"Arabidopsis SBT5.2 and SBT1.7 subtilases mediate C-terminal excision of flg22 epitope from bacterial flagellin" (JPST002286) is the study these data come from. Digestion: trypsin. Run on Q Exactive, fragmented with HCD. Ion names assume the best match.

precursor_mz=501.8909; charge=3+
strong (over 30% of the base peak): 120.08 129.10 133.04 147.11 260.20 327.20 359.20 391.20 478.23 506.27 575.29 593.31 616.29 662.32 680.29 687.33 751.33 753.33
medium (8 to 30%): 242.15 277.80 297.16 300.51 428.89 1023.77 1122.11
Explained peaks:
147.11,y1 +K
391.20,y3 +PM(+15.99)
478.23,y4 +S
680.29,y6 +SD
751.33,y7 +A
359.20,b3 +RTT
506.27,b4 +F
593.31,b5 +S
297.16,b5(2+)
753.33,b6 +C(+57.02)
129.10,y1-H2O
327.20,y3-CH4SO
616.29,y6-CH4SO
687.33,y7-CH4SO
575.29,b5-H2O
120.08,imm(F)
133.04,imm(C(cam))
Best hit: RTTFSC(+57.02)ASDSPM(+15.99)K (secure)
Monoisotopic mass: 1502.6494 Da
Explained intensity: 77%
Cleavages seen: 8 of 12
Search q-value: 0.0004
Order not shown by the fragments: R1-T3, S8-D9, P11-M12